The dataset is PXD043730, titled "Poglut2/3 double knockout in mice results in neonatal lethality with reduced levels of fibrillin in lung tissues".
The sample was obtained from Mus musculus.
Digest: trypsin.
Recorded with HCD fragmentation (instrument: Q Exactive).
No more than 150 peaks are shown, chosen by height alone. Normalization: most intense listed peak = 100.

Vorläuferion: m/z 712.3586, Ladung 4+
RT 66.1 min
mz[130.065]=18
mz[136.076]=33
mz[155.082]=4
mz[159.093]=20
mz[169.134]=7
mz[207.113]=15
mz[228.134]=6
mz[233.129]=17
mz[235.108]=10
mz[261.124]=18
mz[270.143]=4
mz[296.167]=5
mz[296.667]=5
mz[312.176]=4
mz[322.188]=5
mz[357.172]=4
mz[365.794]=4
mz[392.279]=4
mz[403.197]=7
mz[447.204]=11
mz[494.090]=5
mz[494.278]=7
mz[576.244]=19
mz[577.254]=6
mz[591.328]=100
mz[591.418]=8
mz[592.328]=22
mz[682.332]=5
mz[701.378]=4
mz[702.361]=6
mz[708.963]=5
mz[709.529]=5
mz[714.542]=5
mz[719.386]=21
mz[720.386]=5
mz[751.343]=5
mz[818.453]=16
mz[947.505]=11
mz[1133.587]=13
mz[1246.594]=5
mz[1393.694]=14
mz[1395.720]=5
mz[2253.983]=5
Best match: AYYNGISLFNNPVPYWEVQPATFR (prob. 90%)
Formula: C136H188N32O36
Calculated monoisotopic mass: 2845.3864 Da
Mass error: +6.6 ppm
Cleavages seen: 9 of 23
Protein match: Biglycan (Bgn, P28653)
Residues: 331-354
Species: Mus musculus
Neutral mass: 2845.405 Da
Order not fixed by the main ion series: A1-Y2, Y3-V13, P14-Y15, A21-T22, F23-R24
Interpreted peaks:
  136.076 imm(Y)
  159.093 imm(W)
  207.113 a2
  228.134 int. VQ
  233.129 int. PY-CO
  235.108 b2
  261.124 int. PY
  270.143 int. PAT
  296.167 y5(2+)
  322.188 y2
  447.204 int. PYW
  494.278 y4
  576.244 int. PYWE
  591.328 y5
  592.328 y5 13C
  701.378 y6-H2O
  702.361 y6-NH3
  719.386 y6
  720.386 y6 13C
  751.343 b7-H2O
  818.453 y7
  947.505 y8
  1133.587 y9
  1393.694 y11